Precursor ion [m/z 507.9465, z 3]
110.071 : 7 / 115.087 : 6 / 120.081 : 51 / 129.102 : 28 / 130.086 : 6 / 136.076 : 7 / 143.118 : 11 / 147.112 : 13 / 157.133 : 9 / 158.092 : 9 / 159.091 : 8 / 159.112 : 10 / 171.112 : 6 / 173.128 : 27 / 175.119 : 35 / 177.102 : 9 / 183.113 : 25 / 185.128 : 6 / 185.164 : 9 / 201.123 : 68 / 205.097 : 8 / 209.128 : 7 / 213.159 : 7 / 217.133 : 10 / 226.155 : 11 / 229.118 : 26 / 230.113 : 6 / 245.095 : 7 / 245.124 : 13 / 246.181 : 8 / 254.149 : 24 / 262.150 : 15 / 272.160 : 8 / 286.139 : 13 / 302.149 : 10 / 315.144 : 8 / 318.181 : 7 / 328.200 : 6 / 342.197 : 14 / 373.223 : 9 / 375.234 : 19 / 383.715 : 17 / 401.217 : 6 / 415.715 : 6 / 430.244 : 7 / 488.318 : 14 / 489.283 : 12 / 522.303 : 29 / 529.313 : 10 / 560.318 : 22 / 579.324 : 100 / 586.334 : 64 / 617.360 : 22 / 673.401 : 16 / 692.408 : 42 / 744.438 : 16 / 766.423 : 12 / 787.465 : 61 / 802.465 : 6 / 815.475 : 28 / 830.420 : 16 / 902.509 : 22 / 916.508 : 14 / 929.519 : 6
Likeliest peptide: KPFGVGPM[Oxidation]IGFLSR (near certain, 99%)
Theoretical neutral mass: 1520.8174 Da; Share of listed intensity explained: 50%; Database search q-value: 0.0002; Protein's organism: Methanothermobacter thermautotrophicus; Measured neutral mass: 1520.818 Da
Peak annotations: 120.081 immonium F | 143.118 int IG-CO | 158.092 y1-NH3 | 171.112 int IG | 175.119 y1 | 177.102 int FG-CO | 205.097 int FG | 209.128 b2-NH3 | 226.155 b2 | 245.095 int PM[Oxidation] | 245.124 y2-NH3 | 254.149 int VGP | 262.150 y2 | 302.149 int PFG | 318.181 int IGF | 342.197 b7²⁺ | 373.223 b3 | 375.234 y3 | 401.217 int PFGV | 415.715 b8²⁺ | 430.244 b4 | 522.303 y4 | 529.313 b5 | 579.324 y5 | 586.334 b6 | 692.408 y6 | 766.423 b8-CH4SO | 830.420 b8 | 929.519 y9-CH4SO
Apparently also in the isolation window: LSAALAGWVK (2+, m/z 508.30): 147.112 y1 | 201.123 b2 | 246.181 y2 | 272.160 b3 | 489.283 y4 | 560.318 y5 | 673.401 y6 | 744.438 y7 | 815.475 y8 | 902.509 y9

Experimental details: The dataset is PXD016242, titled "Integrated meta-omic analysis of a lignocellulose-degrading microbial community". Sample details: organism: SEM1b microbial consortium (Ruminiclostridium thermocellum, Coprothermobacter proteolyticus, Methanothermobacter thermautotrophicus and others); material: cells from culture; medium: spruce cellulose medium; time: 18 h. Digestion of the proteins employed trypsin. Which instrument and fragmentation? Q Exactive and HCD.